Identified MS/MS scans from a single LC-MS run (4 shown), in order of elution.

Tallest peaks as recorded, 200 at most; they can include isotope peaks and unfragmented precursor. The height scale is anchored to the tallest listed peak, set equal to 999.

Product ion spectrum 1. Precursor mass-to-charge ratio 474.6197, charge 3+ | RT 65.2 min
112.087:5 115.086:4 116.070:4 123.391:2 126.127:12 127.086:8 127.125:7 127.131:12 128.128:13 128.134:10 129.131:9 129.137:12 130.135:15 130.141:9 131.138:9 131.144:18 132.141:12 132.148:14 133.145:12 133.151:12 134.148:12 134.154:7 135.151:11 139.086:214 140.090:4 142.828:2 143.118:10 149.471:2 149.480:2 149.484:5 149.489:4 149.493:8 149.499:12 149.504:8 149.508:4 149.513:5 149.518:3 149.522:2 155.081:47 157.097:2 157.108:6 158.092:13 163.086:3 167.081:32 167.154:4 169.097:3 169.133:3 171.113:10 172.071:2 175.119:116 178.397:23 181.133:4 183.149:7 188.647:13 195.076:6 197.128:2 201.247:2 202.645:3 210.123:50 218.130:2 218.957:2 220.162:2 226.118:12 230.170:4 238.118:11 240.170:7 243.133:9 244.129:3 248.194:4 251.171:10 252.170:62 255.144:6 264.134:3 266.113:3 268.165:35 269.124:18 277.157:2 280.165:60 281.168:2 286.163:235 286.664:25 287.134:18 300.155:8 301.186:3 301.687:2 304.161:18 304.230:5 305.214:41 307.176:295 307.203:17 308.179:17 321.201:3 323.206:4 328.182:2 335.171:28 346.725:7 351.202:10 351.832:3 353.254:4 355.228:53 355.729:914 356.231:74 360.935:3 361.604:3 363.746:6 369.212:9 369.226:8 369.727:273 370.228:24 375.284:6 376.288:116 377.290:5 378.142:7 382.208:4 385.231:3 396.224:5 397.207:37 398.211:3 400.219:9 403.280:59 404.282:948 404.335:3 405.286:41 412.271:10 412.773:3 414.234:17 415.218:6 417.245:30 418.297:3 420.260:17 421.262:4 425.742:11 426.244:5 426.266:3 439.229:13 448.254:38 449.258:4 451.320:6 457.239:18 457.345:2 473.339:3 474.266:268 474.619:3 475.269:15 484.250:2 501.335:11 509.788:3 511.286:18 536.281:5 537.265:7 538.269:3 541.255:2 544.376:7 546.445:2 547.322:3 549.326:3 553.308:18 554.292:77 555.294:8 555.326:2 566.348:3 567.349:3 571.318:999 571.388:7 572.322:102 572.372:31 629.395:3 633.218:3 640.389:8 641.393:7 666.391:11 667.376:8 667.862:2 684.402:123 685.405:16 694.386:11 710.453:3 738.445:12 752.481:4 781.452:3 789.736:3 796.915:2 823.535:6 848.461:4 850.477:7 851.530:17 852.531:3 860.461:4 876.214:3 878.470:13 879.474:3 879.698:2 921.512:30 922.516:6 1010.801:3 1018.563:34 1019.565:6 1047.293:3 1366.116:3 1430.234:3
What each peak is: 175.119 -> y1 +R; 304.161 -> y2 +E; 417.245 -> y3 +L; 571.318 -> y5 +PG; 286.163 -> y5++; 684.402 -> y6 +L; 781.452 -> y7 +P; 850.477 -> y8 +S(-h2o); 425.742 -> y8++; 921.512 -> y9 +A; 1018.563 -> y10 +P; 509.788 -> y10++; 404.282 -> b1 +(tmtpro)-V; 501.335 -> b2 +P; 572.372 -> b3 +A; 738.445 -> b5 +S(-h2o)P; 851.530 -> b6 +L; 157.108 -> y1-H2O; 158.092 -> y1-NH3; 287.134 -> y2-NH3; 400.219 -> y3-NH3; 457.239 -> y4-NH3; 553.308 -> y5-H2O; 554.292 -> y5-NH3; 277.157 -> y5-H2O++; 666.391 -> y6-H2O; 667.376 -> y6-NH3; 376.288 -> a1; 544.376 -> a3; 710.453 -> a5; 823.535 -> a6; 474.619 -> precursor+++; 127.086 -> PG-CO internal; 139.086 -> S(-h2o)P-CO internal; 143.118 -> GL-CO internal; 155.081 -> PG internal; 167.081 -> S(-h2o)P internal; 169.097 -> PA internal; 171.113 -> GL internal; 238.118 -> PAS(-h2o) internal; 243.133 -> LE internal; 268.165 -> LPG internal; 280.165 -> S(-h2o)PL internal; 300.155 -> GLE internal; 335.171 -> PAS(-h2o)P internal; 351.202 -> AS(-h2o)PL internal; 397.207 -> PGLE internal; 448.254 -> PAS(-h2o)PL internal; 112.087 -> R-NH3 immonium; 305.214 -> tag ion; 126.127 -> reporter ion; 127.125 -> reporter ion; 127.131 -> reporter ion; 128.128 -> reporter ion; 128.134 -> reporter ion; 129.131 -> reporter ion; 129.137 -> reporter ion; 130.135 -> reporter ion; 130.141 -> reporter ion; 131.138 -> reporter ion; 131.144 -> reporter ion; 132.141 -> reporter ion; 132.148 -> reporter ion; 133.145 -> reporter ion; 133.151 -> reporter ion; 134.148 -> reporter ion; 134.154 -> reporter ion; 135.151 -> reporter ion; 140.090 -> S(-h2o)P-CO internal isotope; 281.168 -> S(-h2o)PL internal isotope; 286.664 -> y5++ isotope; 377.290 -> a1 isotope; 398.211 -> PGLE internal isotope; 405.286 -> b1 isotope; 426.244 -> y8++ isotope; 449.258 -> PAS(-h2o)PL internal isotope; 555.294 -> y5-NH3 isotope; 572.322 -> y5 isotope; 685.405 -> y6 isotope; 852.531 -> b6 isotope; 922.516 -> y9 isotope; 1019.565 -> y10 isotope
Possible identities:
  (tmtpro)-VPAS(-h2o)PLPGLER	0.90
Mods: a TMTpro tag on the N-terminus and dehydration on S4
Molecular formula: C59[13C]7H109N15[15N]2O17
Theoretical neutral mass: 1420.8363 Da
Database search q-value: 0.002
Source protein: Serine/threonine-protein kinase MARK2 (MARK2, Q7KZI7)

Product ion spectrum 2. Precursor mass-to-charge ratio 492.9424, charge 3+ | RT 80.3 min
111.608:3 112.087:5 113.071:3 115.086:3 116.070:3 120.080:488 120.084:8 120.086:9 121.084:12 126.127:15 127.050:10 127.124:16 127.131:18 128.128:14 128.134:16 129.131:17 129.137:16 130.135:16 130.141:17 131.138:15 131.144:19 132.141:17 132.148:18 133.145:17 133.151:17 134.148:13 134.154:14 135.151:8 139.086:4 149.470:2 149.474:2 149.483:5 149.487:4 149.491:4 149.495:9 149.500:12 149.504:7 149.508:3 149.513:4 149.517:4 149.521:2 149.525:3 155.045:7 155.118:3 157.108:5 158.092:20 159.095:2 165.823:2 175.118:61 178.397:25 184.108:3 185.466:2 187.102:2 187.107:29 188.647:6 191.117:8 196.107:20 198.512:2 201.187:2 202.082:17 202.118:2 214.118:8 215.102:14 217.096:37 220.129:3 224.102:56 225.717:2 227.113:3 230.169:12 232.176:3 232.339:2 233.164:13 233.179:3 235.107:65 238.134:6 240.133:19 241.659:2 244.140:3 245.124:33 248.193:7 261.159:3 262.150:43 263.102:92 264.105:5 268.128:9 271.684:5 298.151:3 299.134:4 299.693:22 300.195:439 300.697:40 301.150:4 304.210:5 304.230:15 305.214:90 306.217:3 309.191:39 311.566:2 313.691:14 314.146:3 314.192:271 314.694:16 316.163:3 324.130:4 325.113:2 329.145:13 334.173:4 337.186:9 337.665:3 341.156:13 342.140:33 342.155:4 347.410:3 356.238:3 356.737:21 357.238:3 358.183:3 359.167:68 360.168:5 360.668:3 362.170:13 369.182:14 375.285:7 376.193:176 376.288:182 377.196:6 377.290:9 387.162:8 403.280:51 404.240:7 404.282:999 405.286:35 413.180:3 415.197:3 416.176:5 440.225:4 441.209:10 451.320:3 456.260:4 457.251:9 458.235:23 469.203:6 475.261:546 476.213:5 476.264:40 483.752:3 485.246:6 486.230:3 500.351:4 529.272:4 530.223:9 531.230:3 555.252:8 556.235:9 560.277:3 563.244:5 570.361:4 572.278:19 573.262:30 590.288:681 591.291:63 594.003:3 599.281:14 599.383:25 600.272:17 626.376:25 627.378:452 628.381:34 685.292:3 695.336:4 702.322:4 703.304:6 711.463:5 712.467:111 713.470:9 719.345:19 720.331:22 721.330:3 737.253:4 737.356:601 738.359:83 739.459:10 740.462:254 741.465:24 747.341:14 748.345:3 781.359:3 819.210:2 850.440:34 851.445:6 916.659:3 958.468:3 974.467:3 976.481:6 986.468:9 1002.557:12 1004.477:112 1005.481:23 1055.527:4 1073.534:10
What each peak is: 175.118 -> y1 +R; 262.150 -> y2 +S; 376.193 -> y3 +N; 475.261 -> y4 +V; 238.134 -> y4++; 590.288 -> y5 +D; 737.356 -> y6 +F; 369.182 -> y6++; 850.440 -> y7 +I; 976.481 -> y9 +S(-h2o)G; 1073.534 -> y10 +P; 404.282 -> b1 +(tmtpro)-V; 570.361 -> b3 +PS(-h2o); 627.378 -> b4 +G; 740.462 -> b5 +I; 1002.557 -> b7 +FD; 157.108 -> y1-H2O; 158.092 -> y1-NH3; 244.140 -> y2-H2O; 245.124 -> y2-NH3; 358.183 -> y3-H2O; 359.167 -> y3-NH3; 457.251 -> y4-H2O; 458.235 -> y4-NH3; 572.278 -> y5-H2O; 573.262 -> y5-NH3; 719.345 -> y6-H2O; 720.331 -> y6-NH3; 958.468 -> y9-H2O; 1055.527 -> y10-H2O; 376.288 -> a1; 599.383 -> a4; 712.467 -> a5; 127.050 -> S(-h2o)G internal; 187.107 -> DV-CO internal; 202.082 -> NS internal; 214.118 -> VN internal; 215.102 -> DV internal; 224.102 -> PS(-h2o)G internal; 233.164 -> IF-CO internal; 235.107 -> FD-CO internal; 240.133 -> S(-h2o)GI internal; 261.159 -> IF internal; 263.102 -> FD internal; 301.150 -> VNS internal; 329.145 -> DVN internal; 337.186 -> PS(-h2o)GI internal; 362.170 -> FDV internal; 416.176 -> DVNS internal; 476.213 -> FDVN internal; 599.281 -> PS(-h2o)GIFD internal; 112.087 -> R-NH3 immonium; 120.080 -> F immonium; 305.214 -> tag ion; 126.127 -> reporter ion; 127.124 -> reporter ion; 127.131 -> reporter ion; 128.128 -> reporter ion; 128.134 -> reporter ion; 129.131 -> reporter ion; 129.137 -> reporter ion; 130.135 -> reporter ion; 130.141 -> reporter ion; 131.138 -> reporter ion; 131.144 -> reporter ion; 132.141 -> reporter ion; 132.148 -> reporter ion; 133.145 -> reporter ion; 133.151 -> reporter ion; 134.148 -> reporter ion; 134.154 -> reporter ion; 135.151 -> reporter ion; 121.084 -> F immonium isotope; 159.095 -> y1-NH3 isotope; 264.105 -> FD internal isotope; 306.217 -> tag ion isotope; 360.168 -> y3-NH3 isotope; 377.196 -> y3 isotope; 377.290 -> a1 isotope; 405.286 -> b1 isotope; 476.264 -> y4 isotope; 591.291 -> y5 isotope; 628.381 -> b4 isotope; 713.470 -> a5 isotope; 721.330 -> y6-NH3 isotope; 738.359 -> y6 isotope; 741.465 -> b5 isotope; 851.445 -> y7 isotope
Possible identities:
  (tmtpro)-VPS(-h2o)GIFDVNSR	0.85
Mods: a TMTpro tag on the N-terminus and dehydration on S3
Molecular formula: C60[13C]7H106N16[15N]2O19
Theoretical neutral mass: 1475.8057 Da
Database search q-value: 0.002
Source protein: DENN domain-containing protein 4C (DENND4C, Q5VZ89)

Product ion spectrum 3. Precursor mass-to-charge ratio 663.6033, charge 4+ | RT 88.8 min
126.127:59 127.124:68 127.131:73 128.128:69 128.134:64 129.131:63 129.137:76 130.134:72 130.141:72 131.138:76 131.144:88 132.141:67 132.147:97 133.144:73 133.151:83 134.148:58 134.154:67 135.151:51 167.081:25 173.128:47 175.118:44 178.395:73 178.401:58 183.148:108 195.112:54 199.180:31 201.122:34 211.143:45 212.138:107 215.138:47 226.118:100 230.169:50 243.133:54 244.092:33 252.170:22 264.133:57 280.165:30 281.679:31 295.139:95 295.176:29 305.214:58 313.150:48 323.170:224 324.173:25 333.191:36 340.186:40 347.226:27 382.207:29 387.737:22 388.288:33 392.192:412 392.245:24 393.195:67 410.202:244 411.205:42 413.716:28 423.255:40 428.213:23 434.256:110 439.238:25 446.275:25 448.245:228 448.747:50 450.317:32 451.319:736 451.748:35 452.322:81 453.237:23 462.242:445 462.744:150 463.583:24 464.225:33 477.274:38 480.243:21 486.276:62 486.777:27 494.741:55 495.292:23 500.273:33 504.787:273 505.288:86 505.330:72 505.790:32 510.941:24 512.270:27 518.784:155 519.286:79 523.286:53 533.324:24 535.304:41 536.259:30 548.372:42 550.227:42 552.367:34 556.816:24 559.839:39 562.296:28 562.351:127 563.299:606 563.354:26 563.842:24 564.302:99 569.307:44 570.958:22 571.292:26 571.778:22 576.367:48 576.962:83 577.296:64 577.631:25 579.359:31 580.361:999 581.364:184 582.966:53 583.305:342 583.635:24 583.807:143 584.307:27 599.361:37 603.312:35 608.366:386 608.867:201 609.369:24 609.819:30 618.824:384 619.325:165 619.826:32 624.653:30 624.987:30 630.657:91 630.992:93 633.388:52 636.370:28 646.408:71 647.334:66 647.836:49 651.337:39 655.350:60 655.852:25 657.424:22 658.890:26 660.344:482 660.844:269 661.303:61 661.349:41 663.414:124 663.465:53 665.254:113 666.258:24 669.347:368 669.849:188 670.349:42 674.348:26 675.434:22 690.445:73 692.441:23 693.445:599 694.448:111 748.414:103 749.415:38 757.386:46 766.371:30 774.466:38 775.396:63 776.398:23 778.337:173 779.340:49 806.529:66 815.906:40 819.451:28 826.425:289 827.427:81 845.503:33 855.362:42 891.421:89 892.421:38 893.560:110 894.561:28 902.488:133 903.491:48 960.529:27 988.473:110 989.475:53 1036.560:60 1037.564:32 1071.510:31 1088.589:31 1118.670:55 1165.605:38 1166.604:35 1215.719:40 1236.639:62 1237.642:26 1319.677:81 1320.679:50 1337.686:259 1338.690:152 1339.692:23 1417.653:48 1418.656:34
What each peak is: 451.319 -> y1 +K(tmtpro); 580.361 -> y2 +E; 693.445 -> y3 +L; 347.226 -> y3++; 806.529 -> y4 +L; 893.560 -> y5 +S; 1118.670 -> y7 +PQ; 559.839 -> y7++; 1215.719 -> y8 +P; 608.366 -> y8++; 658.890 -> y9++ +T; 434.256 -> b1 +(tmtpro)-E; 563.299 -> b2 +E; 562.351 -> y2-H2O; 281.679 -> y2-H2O++; 675.434 -> y3-H2O; 599.361 -> y8-H2O++; 826.425 -> b5-H3PO4; 1036.560 -> b7-H3PO4; 1165.605 -> b8-H3PO4; 1236.639 -> b9-H3PO4; 1337.686 -> b10-H3PO4; 1417.653 -> b10-H2O; 535.304 -> a2; 173.128 -> SL-CO internal; 183.148 -> PI-CO internal; 195.112 -> PP internal; 201.122 -> SL internal; 211.143 -> PI internal; 215.138 -> IE-CO internal; 226.118 -> PQ internal; 243.133 -> IE internal; 295.139 -> PQS-H2O internal; 313.150 -> PQS internal; 323.170 -> PPQ internal; 340.186 -> PIE internal; 410.202 -> PPQS internal; 512.270 -> PIEAT internal; 523.286 -> PPQSL internal; 636.370 -> PPQSLL internal; 305.214 -> tag ion; 126.127 -> reporter ion; 127.124 -> reporter ion; 127.131 -> reporter ion; 128.128 -> reporter ion; 128.134 -> reporter ion; 129.131 -> reporter ion; 129.137 -> reporter ion; 130.134 -> reporter ion; 130.141 -> reporter ion; 131.138 -> reporter ion; 131.144 -> reporter ion; 132.141 -> reporter ion; 132.147 -> reporter ion; 133.144 -> reporter ion; 133.151 -> reporter ion; 134.148 -> reporter ion; 134.154 -> reporter ion; 135.151 -> reporter ion; 324.173 -> PPQ internal isotope; 411.205 -> PPQS internal isotope; 452.322 -> y1 isotope; 563.354 -> y2-H2O isotope; 564.302 -> b2 isotope; 581.364 -> y2 isotope; 608.867 -> y8++ isotope; 609.369 -> y8++ 2nd isotope; 694.448 -> y3 isotope; 827.427 -> b5-H3PO4 isotope; 894.561 -> y5 isotope; 1037.564 -> b7-H3PO4 isotope; 1166.604 -> b8-H3PO4 isotope; 1237.642 -> b9-H3PO4 isotope; 1338.690 -> b10-H3PO4 isotope; 1339.692 -> b10-H3PO4 2nd isotope; 1418.656 -> b10-H2O isotope
Possible identities:
  (tmtpro)-EEPPS(ph)PIEATPPQSLLEK(tmtpro) via the M+1 peak	0.99
Mods: a TMTpro tag on the N-terminus, phosphorylation on S5 and a TMTpro tag on K18
Molecular formula: C103[13C]14H191N22[15N]4O40P
Theoretical neutral mass: 2649.3800 Da
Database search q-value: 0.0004
Source protein: Lysine-specific demethylase PHF2 (PHF2, O75151)

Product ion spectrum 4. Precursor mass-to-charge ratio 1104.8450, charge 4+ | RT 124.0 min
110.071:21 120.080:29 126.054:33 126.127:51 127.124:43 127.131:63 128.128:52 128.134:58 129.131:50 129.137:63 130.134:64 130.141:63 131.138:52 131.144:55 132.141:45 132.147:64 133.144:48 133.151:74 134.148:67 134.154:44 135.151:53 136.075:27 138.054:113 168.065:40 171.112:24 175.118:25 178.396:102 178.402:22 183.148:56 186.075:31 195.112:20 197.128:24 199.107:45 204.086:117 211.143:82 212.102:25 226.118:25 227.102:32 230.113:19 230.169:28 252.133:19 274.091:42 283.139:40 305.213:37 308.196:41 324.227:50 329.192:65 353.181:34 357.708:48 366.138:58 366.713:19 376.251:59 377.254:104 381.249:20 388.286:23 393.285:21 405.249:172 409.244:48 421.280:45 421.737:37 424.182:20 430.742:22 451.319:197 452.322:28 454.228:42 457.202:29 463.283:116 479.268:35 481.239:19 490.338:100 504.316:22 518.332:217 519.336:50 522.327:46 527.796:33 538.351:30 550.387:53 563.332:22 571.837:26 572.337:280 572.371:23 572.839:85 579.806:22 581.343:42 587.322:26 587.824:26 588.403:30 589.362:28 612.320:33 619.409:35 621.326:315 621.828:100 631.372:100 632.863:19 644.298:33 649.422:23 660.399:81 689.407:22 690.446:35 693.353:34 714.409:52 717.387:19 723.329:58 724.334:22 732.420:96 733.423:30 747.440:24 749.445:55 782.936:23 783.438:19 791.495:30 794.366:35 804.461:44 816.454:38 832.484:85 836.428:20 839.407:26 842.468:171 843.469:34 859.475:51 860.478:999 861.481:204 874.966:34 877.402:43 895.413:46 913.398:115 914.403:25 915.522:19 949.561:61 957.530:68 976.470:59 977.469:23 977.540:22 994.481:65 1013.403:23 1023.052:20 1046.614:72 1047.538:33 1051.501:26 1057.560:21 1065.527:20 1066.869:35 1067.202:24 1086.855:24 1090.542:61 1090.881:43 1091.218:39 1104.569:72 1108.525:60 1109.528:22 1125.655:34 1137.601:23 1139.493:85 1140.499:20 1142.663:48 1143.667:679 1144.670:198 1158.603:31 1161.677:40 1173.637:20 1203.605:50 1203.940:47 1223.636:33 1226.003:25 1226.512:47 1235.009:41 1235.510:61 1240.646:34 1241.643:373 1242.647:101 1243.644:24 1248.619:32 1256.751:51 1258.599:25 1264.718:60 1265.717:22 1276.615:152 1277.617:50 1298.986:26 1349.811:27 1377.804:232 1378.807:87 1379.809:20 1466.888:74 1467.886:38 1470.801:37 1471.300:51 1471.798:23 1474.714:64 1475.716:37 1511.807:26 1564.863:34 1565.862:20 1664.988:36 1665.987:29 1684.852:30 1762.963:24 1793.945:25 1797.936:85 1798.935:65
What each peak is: 451.319 -> y1 +K(tmtpro); 550.387 -> y2 +V; 717.387 -> y3 +S(ph); 1047.538 -> y7; 1241.643 -> y9 +PP; 621.326 -> y9++; 1564.863 -> y12 +PLL; 782.936 -> y12++; 1762.963 -> y14 +PT; 1023.052 -> y18++; 376.251 -> b1 +(tmtpro)-A; 463.283 -> b2 +S; 631.372 -> b4 +PA; 732.420 -> b5 +T; 860.478 -> b6 +Q; 957.530 -> b7 +P; 1264.718 -> b10 +PPL; 1377.804 -> b11 +L; 619.409 -> y3-H3PO4; 690.446 -> y4-H3PO4; 791.495 -> y5-H3PO4; 949.561 -> y7-H3PO4; 1046.614 -> y8-H3PO4; 1143.667 -> y9-H3PO4; 1223.636 -> y9-H2O; 572.337 -> y9-H3PO4++; 612.320 -> y9-H2O++; 1256.751 -> y10-H3PO4; 1466.888 -> y12-H3PO4; 1664.988 -> y14-H3PO4; 1470.801 -> y29-H3PO4++; 714.409 -> b5-H2O; 842.468 -> b6-H2O; 832.484 -> a6; 1349.811 -> a11; 171.112 -> PT-CO internal; 183.148 -> PL-CO internal; 195.112 -> PP internal; 199.107 -> PT internal; 211.143 -> PL internal; 212.102 -> GGP internal; 226.118 -> QP internal; 230.113 -> TQ internal; 283.139 -> GGPA internal; 308.196 -> PPL internal; 324.227 -> PLL internal; 353.181 -> PPSA internal; 405.249 -> PPPL internal; 409.244 -> PTPL internal; 421.280 -> PPLL internal; 454.228 -> PPSAT internal; 518.332 -> PPPLL internal; 522.327 -> PTPLL internal; 305.213 -> tag ion; 126.127 -> reporter ion; 127.124 -> reporter ion; 127.131 -> reporter ion; 128.128 -> reporter ion; 128.134 -> reporter ion; 129.131 -> reporter ion; 129.137 -> reporter ion; 130.134 -> reporter ion; 130.141 -> reporter ion; 131.138 -> reporter ion; 131.144 -> reporter ion; 132.141 -> reporter ion; 132.147 -> reporter ion; 133.144 -> reporter ion; 133.151 -> reporter ion; 134.148 -> reporter ion; 134.154 -> reporter ion; 135.151 -> reporter ion; 452.322 -> y1 isotope; 519.336 -> PPPLL internal isotope; 572.839 -> y9-H3PO4++ isotope; 621.828 -> y9++ isotope; 733.423 -> b5 isotope; 783.438 -> y12++ isotope; 843.469 -> b6-H2O isotope; 861.481 -> b6 isotope; 1144.670 -> y9-H3PO4 isotope; 1242.647 -> y9 isotope; 1243.644 -> y9 2nd isotope; 1265.717 -> b10 isotope; 1378.807 -> b11 isotope; 1379.809 -> b11 2nd isotope; 1467.886 -> y12-H3PO4 isotope; 1471.300 -> y29-H3PO4++ isotope; 1471.798 -> y29-H3PO4++ 2nd isotope; 1565.862 -> y12 isotope; 1665.987 -> y14-H3PO4 isotope
Possible identities:
  (tmtpro)-ASPATQPPPLLPPSATGPDATVGGPAPTPLLPPSATAS(ph)VK(tmtpro) via the M+1 peak	0.85
Mods: a TMTpro tag on the N-terminus, phosphorylation on S38 and a TMTpro tag on K40
Molecular formula: C184[13C]14H323N44[15N]4O62P
Theoretical neutral mass: 4414.3686 Da
Source protein: KH domain-containing, RNA-binding, signal transduction-associated protein 1 (KHDRBS1, Q07666)

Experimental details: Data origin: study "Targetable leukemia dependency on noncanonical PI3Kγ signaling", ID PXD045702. The sample was taken from Homo sapiens. Urea lysis, reduction/alkylation, LysC/trypsin digestion, TMTpro-18plex labelling, Fe-NTA phosphopeptide enrichment (mini-phos), StageTip desalting; nanoLC on Accucore C18 column, Orbitrap Fusion Lumos with FAIMSpro, high-resolution MS2. The sample: extract: phosphopeptide enrichment (Fe-NTA). Enzymatic digestion was performed using trypsin. Data were collected with HCD fragmentation on Orbitrap Fusion Lumos.